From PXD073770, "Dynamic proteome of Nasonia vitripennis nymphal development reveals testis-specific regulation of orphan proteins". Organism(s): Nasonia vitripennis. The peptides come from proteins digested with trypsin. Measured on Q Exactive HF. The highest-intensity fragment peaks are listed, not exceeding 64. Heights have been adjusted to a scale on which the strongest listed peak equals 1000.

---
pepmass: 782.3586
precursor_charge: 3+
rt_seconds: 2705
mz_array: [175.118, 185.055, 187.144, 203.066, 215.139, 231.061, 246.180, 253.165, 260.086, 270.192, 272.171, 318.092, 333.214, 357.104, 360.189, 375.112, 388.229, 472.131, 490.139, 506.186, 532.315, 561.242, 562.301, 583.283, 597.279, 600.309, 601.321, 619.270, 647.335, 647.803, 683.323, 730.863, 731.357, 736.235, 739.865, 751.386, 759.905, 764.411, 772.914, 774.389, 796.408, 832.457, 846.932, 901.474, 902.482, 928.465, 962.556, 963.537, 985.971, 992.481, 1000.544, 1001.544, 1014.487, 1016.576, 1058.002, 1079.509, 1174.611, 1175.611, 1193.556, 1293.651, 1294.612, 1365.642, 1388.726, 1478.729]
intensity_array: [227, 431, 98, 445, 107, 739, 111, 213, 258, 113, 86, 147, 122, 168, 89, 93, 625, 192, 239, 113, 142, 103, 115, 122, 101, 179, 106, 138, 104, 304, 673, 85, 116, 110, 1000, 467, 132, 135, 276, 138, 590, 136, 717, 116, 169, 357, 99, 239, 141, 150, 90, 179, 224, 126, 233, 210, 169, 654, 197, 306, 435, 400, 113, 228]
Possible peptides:
1. DDSGDYTIIATNSC(+57.02)GKDQASVK: high, 99%
Modified residues: carbamidomethylation on C14; Chemical formula: C95H153N27O40S; Calculated mass: 2344.0489 Da; Precursor error: +2.2 ppm; Explained intensity: 61%; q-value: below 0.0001; Measured neutral mass: 2344.054 Da
Matched peaks: 187.144 -> TI-CO internal, 203.066 -> a2, 215.139 -> TI internal, 231.061 -> b2, 246.180 -> y2, 260.086 -> DSG internal, 318.092 -> b3, 333.214 -> y3, 357.104 -> b4-H2O, 375.112 -> b4, 472.131 -> b5-H2O, 490.139 -> b5, 532.315 -> y5, 597.279 -> y11^2, 647.335 -> y6, 647.803 -> y12^2, 683.323 -> y13^2, 730.863 -> y14-H2O^2, 731.357 -> y14-NH3^2, 736.235 -> b7-H2O, 739.865 -> y14^2, 796.408 -> y15^2, 832.457 -> y8, 846.932 -> y16^2, 928.465 -> y17^2, 985.971 -> y18^2, 992.481 -> y9, 1014.487 -> y19^2, 1058.002 -> y20^2, 1079.509 -> y10, 1193.556 -> y11, 1294.612 -> y12, 1365.642 -> y13, 1478.729 -> y14
Further peaks fit a co-eluting peptide: LRYEVSTIPDNVR/2 at m/z 781.42, with 175.118 -> y1, 270.192 -> b2, 388.229 -> y3, 562.301 -> b4, 600.309 -> y5, 901.474 -> y8, 1000.544 -> y9, 1174.611 -> b10